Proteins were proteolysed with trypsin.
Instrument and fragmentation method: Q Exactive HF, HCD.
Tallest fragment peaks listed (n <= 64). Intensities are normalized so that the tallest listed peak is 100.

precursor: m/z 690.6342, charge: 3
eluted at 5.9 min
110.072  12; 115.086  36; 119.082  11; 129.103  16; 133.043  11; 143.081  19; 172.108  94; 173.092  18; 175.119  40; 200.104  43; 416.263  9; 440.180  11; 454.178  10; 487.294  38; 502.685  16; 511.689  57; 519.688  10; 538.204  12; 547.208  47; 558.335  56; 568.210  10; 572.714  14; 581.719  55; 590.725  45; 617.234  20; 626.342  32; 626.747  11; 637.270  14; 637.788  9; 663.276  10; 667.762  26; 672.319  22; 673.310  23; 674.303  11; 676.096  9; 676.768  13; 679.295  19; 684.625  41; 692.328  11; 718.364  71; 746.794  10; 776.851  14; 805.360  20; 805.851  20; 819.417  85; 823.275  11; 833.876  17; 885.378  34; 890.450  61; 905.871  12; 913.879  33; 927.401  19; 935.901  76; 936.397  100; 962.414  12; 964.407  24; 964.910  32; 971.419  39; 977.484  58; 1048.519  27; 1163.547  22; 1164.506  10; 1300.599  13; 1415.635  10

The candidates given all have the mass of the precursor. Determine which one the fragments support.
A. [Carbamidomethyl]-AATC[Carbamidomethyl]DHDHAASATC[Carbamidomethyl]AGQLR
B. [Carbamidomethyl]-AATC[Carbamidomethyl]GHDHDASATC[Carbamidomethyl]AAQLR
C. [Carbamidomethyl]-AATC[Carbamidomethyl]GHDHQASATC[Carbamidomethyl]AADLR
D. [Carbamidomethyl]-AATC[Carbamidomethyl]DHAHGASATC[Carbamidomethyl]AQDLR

Answer: B

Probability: 85%
Ion assignments:
* 175.119 = y1 +R
* 416.263 = y3 +QL
* 487.294 = y4 +A
* 558.335 = y5 +A
* 718.364 = y6 +C[Carbamidomethyl]
* 819.417 = y7 +T
* 890.450 = y8 +A
* 977.484 = y9 +S
* 1048.519 = y10 +A
* 1163.547 = y11 +D
* 1300.599 = y12 +H
* 1415.635 = y13 +D
* 776.851 = y14(2+) +H
* 805.360 = y15(2+) +G
* 885.378 = y16(2+) +C[Carbamidomethyl]
* 935.901 = y17(2+) +T
* 971.419 = y18(2+) +A
* 200.104 = b2 +[Carbamidomethyl]-AA
* 454.178 = b8(2+)
* 511.689 = b9(2+) +D
* 547.208 = b10(2+) +A
* 590.725 = b11(2+) +S
* 676.768 = b13(2+) +AT
* 962.414 = y18-18(2+)
* 502.685 = b9-18(2+)
* 538.204 = b10-18(2+)
* 581.719 = b11-18(2+)
* 617.234 = b12-18(2+)
* 667.762 = b13-18(2+)
* 172.108 = a2
* 684.625 = precursor-18(3+)
* 115.086 = int. AA-28
* 143.081 = int. AA
* 173.092 = int. AT
* 110.072 = immonium H
* 133.043 = immonium C(cam)
* 936.397 = y17(2+) isotope